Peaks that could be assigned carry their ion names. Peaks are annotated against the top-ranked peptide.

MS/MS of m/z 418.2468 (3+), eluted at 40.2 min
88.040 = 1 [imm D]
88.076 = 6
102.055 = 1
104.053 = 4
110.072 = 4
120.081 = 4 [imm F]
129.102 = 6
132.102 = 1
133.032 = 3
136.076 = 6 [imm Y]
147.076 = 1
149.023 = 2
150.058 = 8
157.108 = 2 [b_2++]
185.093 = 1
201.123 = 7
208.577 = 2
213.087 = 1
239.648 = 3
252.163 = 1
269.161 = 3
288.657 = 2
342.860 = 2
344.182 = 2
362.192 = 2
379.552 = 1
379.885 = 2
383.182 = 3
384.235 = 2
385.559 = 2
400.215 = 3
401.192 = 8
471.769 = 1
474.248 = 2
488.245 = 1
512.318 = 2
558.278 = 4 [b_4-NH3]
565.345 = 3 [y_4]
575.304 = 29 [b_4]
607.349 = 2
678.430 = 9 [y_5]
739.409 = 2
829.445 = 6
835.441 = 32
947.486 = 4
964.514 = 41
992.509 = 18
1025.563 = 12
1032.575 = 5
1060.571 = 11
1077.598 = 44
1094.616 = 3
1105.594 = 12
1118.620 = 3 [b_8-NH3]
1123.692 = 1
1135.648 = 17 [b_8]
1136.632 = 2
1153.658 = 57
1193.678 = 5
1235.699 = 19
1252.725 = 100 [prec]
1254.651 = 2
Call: RRFDIYRKV
Assignment confidence: 90%
PTMs: none
Formula: C57H93N19O13
Precursor error: -1.2 ppm
Share of listed intensity explained: 33%
Protein match: Endoplasmic reticulum-Golgi intermediate compartment protein 1 (ERGIC1, Q969X5)
Position in protein: 6-14
Protein's organism: Homo sapiens
Precursor neutral mass: 1251.719 Da

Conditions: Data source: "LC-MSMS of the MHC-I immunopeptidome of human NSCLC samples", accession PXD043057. The sample was taken from Homo sapiens. Sample conditions: material: lung tumor tissue; clinical group: non-small cell lung carcinoma; extract: MHC class I immunoprecipitation (W6/32), eluted peptides. Was there a digestion step? No, the peptides were measured without protease treatment. Instrument used: orbitrap.